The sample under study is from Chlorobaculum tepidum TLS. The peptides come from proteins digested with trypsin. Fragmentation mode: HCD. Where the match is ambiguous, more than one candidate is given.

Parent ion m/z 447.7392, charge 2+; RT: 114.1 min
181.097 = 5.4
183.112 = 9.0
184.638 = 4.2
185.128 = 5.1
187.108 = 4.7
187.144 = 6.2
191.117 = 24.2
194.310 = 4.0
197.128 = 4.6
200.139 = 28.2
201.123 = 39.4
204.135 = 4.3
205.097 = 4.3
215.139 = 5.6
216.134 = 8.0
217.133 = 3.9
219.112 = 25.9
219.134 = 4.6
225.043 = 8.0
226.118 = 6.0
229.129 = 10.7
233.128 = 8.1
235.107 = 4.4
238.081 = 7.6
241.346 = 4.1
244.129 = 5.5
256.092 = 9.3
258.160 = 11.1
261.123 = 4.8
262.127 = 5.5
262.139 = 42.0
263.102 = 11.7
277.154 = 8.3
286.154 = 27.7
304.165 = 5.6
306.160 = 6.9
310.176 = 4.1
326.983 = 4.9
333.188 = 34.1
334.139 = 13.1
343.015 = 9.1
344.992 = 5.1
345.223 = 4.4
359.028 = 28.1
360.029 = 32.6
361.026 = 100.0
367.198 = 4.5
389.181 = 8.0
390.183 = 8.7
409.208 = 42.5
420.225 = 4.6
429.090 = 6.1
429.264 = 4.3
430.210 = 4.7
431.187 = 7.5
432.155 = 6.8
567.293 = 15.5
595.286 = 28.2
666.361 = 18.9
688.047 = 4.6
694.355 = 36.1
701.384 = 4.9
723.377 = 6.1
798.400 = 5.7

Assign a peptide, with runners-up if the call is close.
* SIVWFDK [probable]

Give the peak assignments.
y3 409.208
y2 262.139
b2 201.123
y5 694.355
y4 595.286
b2-H2O 183.112
y2-H2O 244.129

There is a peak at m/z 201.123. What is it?
m/z 201.123, ion b2, the first 2 residues (SI), charge 1+.

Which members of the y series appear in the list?
y2, y3, y4 and y5.

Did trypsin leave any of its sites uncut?
Zero.